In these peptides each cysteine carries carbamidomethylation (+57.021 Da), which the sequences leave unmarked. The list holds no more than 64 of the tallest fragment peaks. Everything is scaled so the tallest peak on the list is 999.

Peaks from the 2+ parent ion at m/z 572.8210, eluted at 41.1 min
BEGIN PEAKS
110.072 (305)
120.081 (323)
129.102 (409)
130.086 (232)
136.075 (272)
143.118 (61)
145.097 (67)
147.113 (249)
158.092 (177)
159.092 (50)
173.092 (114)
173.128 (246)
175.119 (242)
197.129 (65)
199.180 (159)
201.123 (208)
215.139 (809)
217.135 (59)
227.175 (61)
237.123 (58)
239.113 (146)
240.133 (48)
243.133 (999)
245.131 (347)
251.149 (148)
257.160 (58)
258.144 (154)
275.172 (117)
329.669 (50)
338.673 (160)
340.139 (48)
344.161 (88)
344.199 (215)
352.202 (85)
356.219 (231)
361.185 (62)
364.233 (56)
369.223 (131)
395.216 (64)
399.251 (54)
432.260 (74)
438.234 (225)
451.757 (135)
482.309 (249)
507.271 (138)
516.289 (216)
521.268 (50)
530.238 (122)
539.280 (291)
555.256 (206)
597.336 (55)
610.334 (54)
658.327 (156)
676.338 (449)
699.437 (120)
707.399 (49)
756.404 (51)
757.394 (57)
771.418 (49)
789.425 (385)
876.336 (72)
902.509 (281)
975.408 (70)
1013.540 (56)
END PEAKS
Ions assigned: 147.113 [y1] | 275.172 [y2] | 438.234 [y3] | 539.280 [y4] | 676.338 [y5] | 338.673 [y5++] | 789.425 [y6] | 395.216 [y6++] | 902.509 [y7] | 451.757 [y7++] | 243.133 [b2] | 356.219 [b3] | 707.399 [b6] | 129.102 [y1-H2O] | 130.086 [y1-NH3] | 257.160 [y2-H2O] | 258.144 [y2-NH3] | 521.268 [y4-H2O] | 658.327 [y5-H2O] | 329.669 [y5-H2O++] | 771.418 [y6-H2O] | 1013.540 [y8-H2O] | 507.271 [y8-H2O++] | 215.139 [a2] | 199.180 [internal IL-CO] | 227.175 [internal IL] | 239.113 [internal HT] | 251.149 [internal LH] | 364.233 [internal ILH] | 530.238 [internal HTYQ] | 110.072 [H immonium] | 136.075 [Y immonium]
Assignment: LEILHTYQK 99%
Chemical formula: C53H85N13O15
Theoretical neutral mass: 1143.6288 Da
Precursor error: -1.2 ppm
Explained intensity: 64%
Bond coverage: 7 of 8
Observed mass: 1143.627 Da

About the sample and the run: This sample is of Homo sapiens origin. Tandem mass spectra were obtained by HCD.